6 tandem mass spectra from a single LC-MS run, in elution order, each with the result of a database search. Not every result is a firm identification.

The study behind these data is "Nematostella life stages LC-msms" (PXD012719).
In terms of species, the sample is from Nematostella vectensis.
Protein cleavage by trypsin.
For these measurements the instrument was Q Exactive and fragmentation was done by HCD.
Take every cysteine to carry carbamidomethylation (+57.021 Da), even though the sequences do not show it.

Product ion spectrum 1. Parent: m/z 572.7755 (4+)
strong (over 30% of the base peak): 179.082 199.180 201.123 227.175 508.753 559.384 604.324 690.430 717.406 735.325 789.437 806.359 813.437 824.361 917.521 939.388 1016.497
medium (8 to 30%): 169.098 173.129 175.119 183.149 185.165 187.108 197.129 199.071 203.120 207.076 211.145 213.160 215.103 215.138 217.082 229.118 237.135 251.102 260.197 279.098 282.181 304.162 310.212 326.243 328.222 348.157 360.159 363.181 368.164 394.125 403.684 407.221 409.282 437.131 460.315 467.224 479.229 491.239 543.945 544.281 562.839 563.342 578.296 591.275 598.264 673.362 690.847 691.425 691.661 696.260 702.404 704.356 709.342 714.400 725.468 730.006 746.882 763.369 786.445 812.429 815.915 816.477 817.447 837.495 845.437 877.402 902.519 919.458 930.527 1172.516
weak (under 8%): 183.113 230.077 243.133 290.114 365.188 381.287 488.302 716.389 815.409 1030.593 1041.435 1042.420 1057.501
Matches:
1) VDNDDVHISYLPLAHMYER via the M+1 peak (95%)
Formula: C101H151N27O32S
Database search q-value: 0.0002
Species: Nematostella vectensis
Fragment assignments: 508.75 = y8 2+, 1016.50 = y8, 806.36 = y6, 735.33 = y5, 598.26 = y4, 175.12 = y1, 368.16 = y5 2+, 187.11 = a2, 730.01 = y18 3+, 282.18 = internal PLA, 215.10 = b2, 304.16 = y2, 691.66 = y17 3+, 815.92 = y13 2+ iso1, 544.28 = y13 3+ iso1, 403.68 = y6 2+, 746.88 = y12 2+, 467.22 = y3, 543.95 = y13 3+, 815.41 = y13 2+

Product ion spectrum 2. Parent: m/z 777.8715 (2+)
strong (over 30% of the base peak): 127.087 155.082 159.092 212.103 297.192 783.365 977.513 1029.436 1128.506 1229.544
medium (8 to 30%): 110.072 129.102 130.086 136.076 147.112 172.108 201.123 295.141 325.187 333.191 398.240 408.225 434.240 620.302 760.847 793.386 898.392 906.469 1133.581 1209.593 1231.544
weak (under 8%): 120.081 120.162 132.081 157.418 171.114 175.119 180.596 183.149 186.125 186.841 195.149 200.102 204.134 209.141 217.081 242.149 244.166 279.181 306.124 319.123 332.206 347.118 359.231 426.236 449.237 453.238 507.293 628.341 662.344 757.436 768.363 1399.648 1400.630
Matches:
1) GPGLTVMDYGETWK via the M+1 peak (99%)
Formula: C70H104N16O22S
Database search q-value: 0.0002
Species: Nematostella vectensis
Fragment assignments: 297.19 = a4, 212.10 = b3, 1229.54 = y10, 1029.44 = y8, 155.08 = b2, 1128.51 = y9, 159.09 = Imm-W, 127.09 = a2, 783.37 = y6, 136.08 = Imm-Y, 129.10 = y1-H2O, 434.24 = y3, 898.39 = y7, 147.11 = y1, 325.19 = b4, 201.12 = internal TV, 620.30 = y5, 333.19 = y2, 130.09 = y1-NH3, 408.23 = b5-H2O, 398.24 = a5, 507.29 = b6-H2O, 426.24 = b5, 1399.65 = y12, 768.36 = parent-H2O 2+, 171.11 = internal GL

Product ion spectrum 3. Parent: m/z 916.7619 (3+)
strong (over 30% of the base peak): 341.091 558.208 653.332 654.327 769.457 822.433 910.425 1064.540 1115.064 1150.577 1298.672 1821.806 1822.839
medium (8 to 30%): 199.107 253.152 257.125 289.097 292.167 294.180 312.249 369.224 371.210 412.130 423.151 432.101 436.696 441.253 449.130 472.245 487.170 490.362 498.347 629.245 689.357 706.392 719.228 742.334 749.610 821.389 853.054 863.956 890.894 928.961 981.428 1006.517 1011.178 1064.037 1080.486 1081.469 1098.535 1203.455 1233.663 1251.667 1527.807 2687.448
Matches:
1) QCCATDGVEAQYIKEDILPDFFK via the M+1 peak (90%)
Formula: C121H183N29O40S2
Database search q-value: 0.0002
Species: Nematostella vectensis
Fragment assignments: 653.33 = y5, 910.43 = parent-H2O 3+, 1064.54 = y18 2+ iso1, 1006.52 = y17 2+, 432.10 = b3-NH3, 1251.67 = y10, 1527.81 = y12, 1064.04 = y18 2+, 289.10 = b2, 1233.66 = y10-H2O, 294.18 = y2, 863.96 = y14 2+, 441.25 = y3, 1203.46 = b11-NH3, 449.13 = b3

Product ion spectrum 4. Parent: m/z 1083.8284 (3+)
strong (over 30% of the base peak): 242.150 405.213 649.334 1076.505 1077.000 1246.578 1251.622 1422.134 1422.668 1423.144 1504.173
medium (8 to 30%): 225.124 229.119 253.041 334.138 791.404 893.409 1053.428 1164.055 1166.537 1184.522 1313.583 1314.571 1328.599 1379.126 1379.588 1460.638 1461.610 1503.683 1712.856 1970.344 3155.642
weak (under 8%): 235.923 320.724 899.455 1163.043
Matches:
1) LQYSTYPAGDTRFFWTFLCEDLTMER via the M+2 peak (90%)
Formula: C148H211N35O44S2
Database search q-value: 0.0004
Species: Nematostella vectensis
Fragment assignments: 1246.58 = y20 2+, 1504.17 = y24 2+ iso1, 242.15 = b2, 1077.00 = y16 2+ iso1, 1076.51 = y16 2+, 1422.13 = y23 2+, 405.21 = b3, 649.33 = y5, 1503.68 = y24 2+, 1053.43 = y8, 225.12 = b2-NH3, 229.12 = internal DL, 1166.54 = y9, 1313.58 = y10, 893.41 = y7

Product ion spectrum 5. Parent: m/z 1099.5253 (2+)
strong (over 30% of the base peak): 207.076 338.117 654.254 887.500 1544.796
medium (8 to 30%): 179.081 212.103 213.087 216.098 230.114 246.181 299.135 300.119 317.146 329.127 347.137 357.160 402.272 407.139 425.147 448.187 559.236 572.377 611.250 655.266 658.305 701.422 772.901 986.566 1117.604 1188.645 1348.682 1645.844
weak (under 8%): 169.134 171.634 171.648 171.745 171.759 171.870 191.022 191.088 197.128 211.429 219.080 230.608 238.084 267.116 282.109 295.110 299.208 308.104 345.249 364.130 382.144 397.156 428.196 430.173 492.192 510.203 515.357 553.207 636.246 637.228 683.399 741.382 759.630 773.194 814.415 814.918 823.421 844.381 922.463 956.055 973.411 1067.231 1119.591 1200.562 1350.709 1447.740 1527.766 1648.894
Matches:
1) [+43.0058]-YMSQTPVCAMVWEGLGVVK (85%)
Formula: C97H152N24O28S3
Mass error: -0.4 ppm
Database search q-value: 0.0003
Species: Nematostella vectensis
Fragment assignments: 1544.80 = y14, 207.08 = b1, 887.50 = y8, 338.12 = b2, 654.25 = b5, 572.38 = y6, 701.42 = y7, 1348.68 = y12, 317.15 = internal SQT, 179.08 = a1, 1645.84 = y15, 402.27 = y4, 986.57 = y9, 216.10 = internal SQ, 1188.65 = y11, 1117.60 = y10, 246.18 = y2, 448.19 = internal MSQT, 658.31 = internal PVCAMV, 230.11 = internal QT, 772.90 = y14 2+, 407.14 = b3-H2O, 347.14 = internal MSQ, 357.16 = internal PVC, 425.15 = b3, 559.24 = internal PVCAM, 299.14 = internal SQT-H2O, 329.13 = internal MSQ-H2O, 212.10 = internal QT-H2O, 823.42 = y15 2+, 1447.74 = y13, 428.20 = internal PVCA, 814.92 = y15-NH3 2+, 636.25 = b5-H2O, 553.21 = b4, 637.23 = b5-NH3, 169.13 = internal PV-CO, 922.46 = y17-NH3 2+, 219.08 = internal MS, 814.42 = y15-H2O 2+, 345.25 = y3, 1527.77 = y14-NH3, 397.16 = a3, 515.36 = y5, 197.13 = internal PV

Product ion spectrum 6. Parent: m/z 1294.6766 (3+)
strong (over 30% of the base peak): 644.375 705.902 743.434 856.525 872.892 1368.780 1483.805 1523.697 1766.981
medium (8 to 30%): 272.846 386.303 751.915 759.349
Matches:
1) FDFTFGKDTAEGVAQELVSAGLIDGQDLVIVAANLQK via the M+2 peak (60%)
Fragment assignments: 856.53 = y8, 644.38 = y6, 1483.81 = y14, 1368.78 = y13, 743.43 = y7, 1766.98 = y17